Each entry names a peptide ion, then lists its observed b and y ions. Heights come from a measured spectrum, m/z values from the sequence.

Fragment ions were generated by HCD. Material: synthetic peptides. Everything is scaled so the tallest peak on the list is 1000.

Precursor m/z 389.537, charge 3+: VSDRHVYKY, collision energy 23
'182.081': 50 y1;
'187.108': 20 b2;
'286.658': 30 y4²⁺;
'298.151': 70 b5²⁺;
'310.176': 40 y2;
'347.685': 70 b6²⁺;
'433.238': 60 y6²⁺;
'473.239': 90 y3;
'490.751': 160 y7²⁺;
'493.264': 50 b8²⁺;
'534.267': 1000 y8²⁺;
'572.308': 30 y4;
'595.295': 110 b5;
'694.363': 20 b6

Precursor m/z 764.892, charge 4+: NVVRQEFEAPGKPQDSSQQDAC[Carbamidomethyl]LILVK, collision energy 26
'147.113': 350 y1;
'214.119': 360 b2;
'246.181': 210 y2;
'313.187': 70 b3;
'359.265': 440 y3;
'363.698': 120 b6²⁺;
'373.236': 50 y6²⁺;
'408.754': 30 y7²⁺;
'437.233': 100 b7²⁺;
'466.268': 20 y8²⁺;
'469.288': 50 b4;
'472.349': 200 y4;
'501.754': 550 b8²⁺;
'530.297': 80 y9²⁺;
'537.272': 270 b9²⁺;
'585.433': 160 y5;
'594.326': 50 y10²⁺;
'597.347': 50 b5;
'623.974': 20 b17³⁺;
'637.842': 20 y11²⁺;
'662.010': 150 y18³⁺;
'678.357': 30 b12²⁺;
'681.358': 10 y12²⁺;
'685.690': 30 y19³⁺;
'709.347': 90 b19³⁺;
'726.389': 380 b6;
'745.464': 360 y6;
'747.689': 60 b20³⁺;
'771.368': 60 b21³⁺;
'816.501': 440 y7;
'824.712': 40 b22³⁺;
'848.426': 120 b15²⁺;
'851.427': 140 y15²⁺;
'862.406': 20 b23³⁺;
'873.458': 250 b7;
'891.942': 80 b16²⁺;
'915.475': 60 y16²⁺;
'931.528': 780 y8;
'935.458': 200 b17²⁺;
'943.986': 90 y17²⁺;
'948.483': 430 y25³⁺;
'981.506': 30 y26³⁺;
'992.512': 790 y18²⁺;
'999.487': 200 b18²⁺;
'1002.500': 520 b8;
'1028.031': 110 y19²⁺;
'1059.587': 500 y9;
'1063.517': 50 b19²⁺;
'1073.537': 1000 b9;
'1092.552': 60 y20²⁺;
'1121.030': 50 b20²⁺;
'1156.549': 60 b21²⁺;
'1166.086': 20 y21²⁺;
'1170.590': 40 b10;
'1187.645': 60 y10;
'1227.612': 30 b11;
'1236.564': 60 b22²⁺;
'1274.677': 20 y11;
'1293.106': 100 b23²⁺;
'1294.637': 70 y23²⁺;
'1349.648': 30 b24²⁺;
'1355.707': 40 b12;
'1361.709': 20 y12;
'1701.848': 40 y15

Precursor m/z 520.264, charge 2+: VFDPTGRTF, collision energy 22
'166.086': 20 y1;
'247.144': 450 b2;
'267.134': 10 y2;
'339.682': 290 y6²⁺;
'362.171': 540 b3;
'397.196': 290 y7²⁺;
'437.725': 10 b8²⁺;
'470.730': 70 y8²⁺;
'480.257': 40 y4;
'581.304': 50 y5;
'678.357': 1000 y6;
'773.394': 10 b7;
'793.384': 960 y7;
'874.442': 10 b8;
'940.452': 110 y8

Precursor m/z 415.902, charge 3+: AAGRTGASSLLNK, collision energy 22
'143.081': 110 b2;
'147.113': 20 y1;
'261.156': 40 y2;
'287.682': 20 y5²⁺;
'293.159': 20 b7²⁺;
'331.198': 30 y6²⁺;
'336.675': 20 b8²⁺;
'374.240': 80 y3;
'487.324': 60 y4;
'514.273': 40 b6;
'552.312': 1000 y11²⁺;
'574.356': 60 y5;
'585.310': 70 b7;
'587.831': 550 y12²⁺;
'661.388': 60 y6;
'672.342': 30 b8;
'759.374': 30 b9;
'872.458': 10 b10

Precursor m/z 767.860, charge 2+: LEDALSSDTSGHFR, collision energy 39
'175.119': 310 y1;
'243.134': 450 b2;
'322.187': 150 y2;
'358.161': 880 b3;
'429.198': 170 b4;
'453.707': 10 y8²⁺;
'459.246': 80 y3;
'516.268': 110 y4;
'553.765': 10 y10²⁺;
'603.300': 160 y5;
'704.347': 710 y6;
'819.374': 180 y7;
'906.406': 390 y8;
'932.421': 20 b9;
'993.438': 1000 y9;
'1106.522': 300 y10;
'1177.560': 140 y11;
'1292.587': 160 y12;
'1421.629': 20 y13

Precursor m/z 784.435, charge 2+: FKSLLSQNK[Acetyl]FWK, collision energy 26
'147.113': 110 y1;
'276.171': 500 b2;
'333.192': 170 y2;
'363.203': 120 b3;
'476.287': 90 b4;
'480.261': 110 y3;
'589.371': 210 b5;
'650.366': 60 y4;
'676.403': 40 b6;
'710.901': 290 y11²⁺;
'764.409': 150 y5;
'892.468': 150 y6;
'918.504': 30 b8;
'979.500': 900 y7;
'1088.610': 100 b9;
'1092.584': 450 y8;
'1205.668': 260 y9;
'1235.678': 130 b10;
'1292.700': 1000 y10;
'1421.758': 80 b11

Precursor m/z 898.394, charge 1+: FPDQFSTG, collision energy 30
'245.128': 160 b2;
'360.155': 230 b3;
'488.214': 1000 b4;
'539.246': 70 y5;
'635.282': 300 b5;
'722.314': 100 b6;
'751.326': 190 y7

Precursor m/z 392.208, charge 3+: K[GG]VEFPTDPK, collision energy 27
'147.113': 60 y1;
'236.132': 10 b3²⁺;
'244.166': 1000 y2;
'279.150': 50 y5²⁺;
'342.214': 130 b2;
'359.193': 40 y3;
'460.240': 70 y4;
'471.256': 490 b3;
'557.293': 600 y5;
'618.325': 130 b4;
'704.361': 110 y6;
'833.404': 20 y7

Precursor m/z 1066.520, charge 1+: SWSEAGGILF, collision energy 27
'274.119': 319 b2;
'279.170': 232 y2;
'361.151': 101 b3;
'392.254': 14 y3;
'449.276': 14 y4;
'490.193': 159 b4;
'506.297': 58 y5;
'561.230': 246 b5;
'577.334': 159 y6;
'618.252': 145 b6;
'675.273': 913 b7;
'706.377': 43 y7;
'788.357': 1000 b8;
'793.409': 101 y8;
'901.441': 304 b9

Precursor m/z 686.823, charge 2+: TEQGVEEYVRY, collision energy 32
'182.081': 190 y1;
'231.098': 340 b2;
'338.182': 240 y2;
'359.156': 100 b3;
'365.182': 280 y5²⁺;
'416.178': 110 b4;
'437.251': 110 y3;
'600.314': 320 y4;
'729.357': 450 y5;
'858.399': 950 y6;
'957.468': 270 y7;
'1014.489': 1000 y8;
'1142.548': 430 y9

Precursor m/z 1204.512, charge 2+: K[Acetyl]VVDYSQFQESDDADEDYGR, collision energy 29
'175.119': 80 y1;
'232.140': 190 y2;
'270.181': 1000 b2;
'369.250': 390 b3;
'395.204': 640 y3;
'484.277': 460 b4;
'510.231': 200 y4;
'639.273': 430 y5;
'647.340': 140 b5;
'734.372': 90 b6;
'754.300': 200 y6;
'825.337': 420 y7;
'862.430': 40 b7;
'940.364': 350 y8;
'1009.499': 40 b8;
'1055.391': 200 y9;
'1142.423': 490 y10;
'1271.466': 380 y11;
'1399.524': 240 y12;
'1546.593': 310 y13;
'1761.683': 210 y15

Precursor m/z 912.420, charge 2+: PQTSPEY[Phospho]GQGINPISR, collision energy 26
'175.119': 70 y1;
'226.119': 460 b2;
'262.151': 140 y2;
'327.166': 340 b3;
'375.235': 10 y3;
'414.198': 540 b4;
'472.288': 430 y4;
'586.331': 310 y5;
'640.294': 60 b6;
'699.415': 40 y6;
'705.824': 310 y12²⁺;
'749.340': 110 y13²⁺;
'756.436': 210 y7;
'799.864': 120 y14²⁺;
'863.893': 120 y15²⁺;
'883.323': 90 b7;
'884.495': 60 y8;
'940.345': 30 b8;
'941.516': 260 y9;
'1068.403': 60 b9;
'1184.546': 140 y10;
'1238.509': 140 b11;
'1352.552': 180 b12;
'1410.641': 1000 y12;
'1497.673': 300 y13;
'1562.689': 60 b14;
'1598.721': 280 y14